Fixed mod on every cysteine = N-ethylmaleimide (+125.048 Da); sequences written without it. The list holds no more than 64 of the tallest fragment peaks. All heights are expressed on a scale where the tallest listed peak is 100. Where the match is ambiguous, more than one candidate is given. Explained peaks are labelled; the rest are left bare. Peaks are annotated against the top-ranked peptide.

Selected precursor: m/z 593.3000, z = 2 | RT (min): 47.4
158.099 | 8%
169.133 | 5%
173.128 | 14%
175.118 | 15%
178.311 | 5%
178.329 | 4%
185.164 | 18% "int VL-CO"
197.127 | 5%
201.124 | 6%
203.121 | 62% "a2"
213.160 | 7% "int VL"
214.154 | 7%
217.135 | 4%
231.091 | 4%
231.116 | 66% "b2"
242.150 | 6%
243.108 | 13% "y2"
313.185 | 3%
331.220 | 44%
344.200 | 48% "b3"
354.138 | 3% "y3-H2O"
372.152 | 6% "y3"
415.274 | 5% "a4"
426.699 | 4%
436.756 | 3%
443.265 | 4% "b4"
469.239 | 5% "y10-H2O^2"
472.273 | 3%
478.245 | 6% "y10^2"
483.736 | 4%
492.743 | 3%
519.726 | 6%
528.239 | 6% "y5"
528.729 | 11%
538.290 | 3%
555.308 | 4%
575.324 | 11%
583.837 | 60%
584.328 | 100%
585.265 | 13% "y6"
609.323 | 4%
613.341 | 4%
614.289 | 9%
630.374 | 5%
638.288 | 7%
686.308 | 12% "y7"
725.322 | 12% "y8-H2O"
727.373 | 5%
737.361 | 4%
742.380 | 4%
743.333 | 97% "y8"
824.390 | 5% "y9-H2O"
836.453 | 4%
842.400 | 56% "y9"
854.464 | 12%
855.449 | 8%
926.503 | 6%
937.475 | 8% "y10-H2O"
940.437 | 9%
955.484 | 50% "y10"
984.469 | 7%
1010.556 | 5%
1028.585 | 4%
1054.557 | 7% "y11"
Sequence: MVLVGTGGVEHS
Chance of being right: 0.99
Calculated monoisotopic mass: 1184.5860 Da
Mass error: -0.4 ppm
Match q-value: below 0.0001
Order not fixed by the main ion series: G8-V9, H11-S12

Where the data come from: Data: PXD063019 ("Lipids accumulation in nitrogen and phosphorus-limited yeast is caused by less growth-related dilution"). Species in the dataset: Yarrowia lipolytica and Rhodotorula toruloides. Sample details: strain: IFO0880; material: cells; method: label-free data-dependent acquisition, Orbitrap Fusion Lumos. Proteins were cut into peptides with trypsin. Note that fragmentation was by HCD.